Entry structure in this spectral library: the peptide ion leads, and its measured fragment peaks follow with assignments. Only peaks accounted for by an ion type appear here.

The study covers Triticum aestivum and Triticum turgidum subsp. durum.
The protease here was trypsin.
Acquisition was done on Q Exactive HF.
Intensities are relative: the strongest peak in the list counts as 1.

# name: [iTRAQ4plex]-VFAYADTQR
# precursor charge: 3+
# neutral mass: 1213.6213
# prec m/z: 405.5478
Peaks
120.0808(0.125) Imm-F
136.0753(1.000) Imm-Y
145.1089(0.661) intact tag
175.1182(0.575) y1
244.1774(0.171) b1
391.2457(0.168) b2
434.2883(0.103) a3
462.2820(0.614) b3
519.2522(0.300) y4
590.2903(0.284) y5
END
Confidence in the match: near certain, 99%